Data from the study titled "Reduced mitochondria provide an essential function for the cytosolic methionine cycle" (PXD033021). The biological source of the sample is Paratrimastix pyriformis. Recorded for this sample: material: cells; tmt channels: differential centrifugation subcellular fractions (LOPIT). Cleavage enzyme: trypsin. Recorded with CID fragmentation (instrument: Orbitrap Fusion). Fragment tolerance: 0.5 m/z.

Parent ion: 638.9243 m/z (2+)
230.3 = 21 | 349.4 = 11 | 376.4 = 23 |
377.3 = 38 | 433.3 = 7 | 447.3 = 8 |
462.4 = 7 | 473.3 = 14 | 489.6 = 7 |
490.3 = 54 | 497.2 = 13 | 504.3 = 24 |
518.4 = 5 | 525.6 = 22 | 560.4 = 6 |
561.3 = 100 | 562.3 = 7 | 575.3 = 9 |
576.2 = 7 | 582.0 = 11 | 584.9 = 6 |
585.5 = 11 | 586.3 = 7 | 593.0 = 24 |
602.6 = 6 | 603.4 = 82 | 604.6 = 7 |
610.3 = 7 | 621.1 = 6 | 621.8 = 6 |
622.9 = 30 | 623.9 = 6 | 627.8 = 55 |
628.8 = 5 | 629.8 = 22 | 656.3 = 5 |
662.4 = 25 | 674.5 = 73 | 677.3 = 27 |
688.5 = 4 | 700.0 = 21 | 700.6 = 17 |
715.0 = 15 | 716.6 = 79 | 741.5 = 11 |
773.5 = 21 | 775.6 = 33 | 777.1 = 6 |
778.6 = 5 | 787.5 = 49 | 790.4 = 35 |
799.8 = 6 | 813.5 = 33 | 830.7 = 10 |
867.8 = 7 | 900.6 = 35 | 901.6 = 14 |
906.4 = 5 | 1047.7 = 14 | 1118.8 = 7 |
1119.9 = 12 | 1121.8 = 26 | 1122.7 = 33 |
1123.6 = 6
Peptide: [TMT6plex]-FLLLGGAK[TMT6plex]
How sure: 99%
Modified residues: a TMT 6/10/11-plex tag on the N-terminus and a TMT 6/10/11-plex tag on K8 | Molecular formula: C56[13C]8H107N11[15N]2O13 | Calculated monoisotopic mass: 1275.8320 Da | Mass error: +1.6 ppm | Protein match: U3 small nucleolar RNA-associated protein 7 (PAPYR_2319, A0ABQ8USG7) | Measured neutral mass: 1275.834 Da
Peak annotations:
  376.4 y1
  447.3 y2
  504.3 y3
  561.3 y4
  674.5 y5
  787.5 y6
  900.6 y7
  377.3 b1
  490.3 b2
  603.4 b3
  716.6 b4
  773.5 b5
  901.6 b7
  473.3 b2-17
  585.5 b3-18
  349.4 a1
  462.4 a2
  575.3 a3
  688.5 a4
  629.8 p-18^2
  562.3 y4 iso1
  604.6 b3 iso1